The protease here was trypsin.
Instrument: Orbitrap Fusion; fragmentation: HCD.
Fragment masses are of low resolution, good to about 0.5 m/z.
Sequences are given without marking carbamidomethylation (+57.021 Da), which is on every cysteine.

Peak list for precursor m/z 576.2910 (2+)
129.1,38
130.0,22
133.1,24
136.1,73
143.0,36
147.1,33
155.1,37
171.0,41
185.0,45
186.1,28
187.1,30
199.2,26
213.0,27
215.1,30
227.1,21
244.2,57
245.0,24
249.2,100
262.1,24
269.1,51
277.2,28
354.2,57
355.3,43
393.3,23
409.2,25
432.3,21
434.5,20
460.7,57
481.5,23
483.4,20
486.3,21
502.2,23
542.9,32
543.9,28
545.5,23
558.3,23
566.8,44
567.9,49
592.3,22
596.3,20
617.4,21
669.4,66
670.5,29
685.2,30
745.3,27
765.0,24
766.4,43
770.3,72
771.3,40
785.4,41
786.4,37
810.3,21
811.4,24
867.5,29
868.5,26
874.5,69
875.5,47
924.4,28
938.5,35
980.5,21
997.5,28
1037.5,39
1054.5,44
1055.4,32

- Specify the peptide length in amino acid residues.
  Length: 10 residues.

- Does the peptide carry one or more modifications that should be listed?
  No modifications to list.

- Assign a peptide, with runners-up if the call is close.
  PGNITPYFDK
Assignment confidence: very high
Next best: n/a

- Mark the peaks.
  y1-H2O at 129.1 | immonium Y at 136.1 | y1 at 147.1 | b2 at 155.1 | y2 at 262.1 | b3 at 269.1 | a4 at 354.2 | y3 at 409.2 | y5 at 669.4 | y5 iso1 at 670.5 | y6 at 770.3 | y6 iso1 at 771.3 | y8-NH3 at 980.5 | y8 at 997.5 | y9 at 1054.5 | y9 iso1 at 1055.4

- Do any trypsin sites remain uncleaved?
  None present.

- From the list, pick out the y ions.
  y1, y2, y3, y5, y6, y8 and y9.

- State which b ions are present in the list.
  b2 and b3.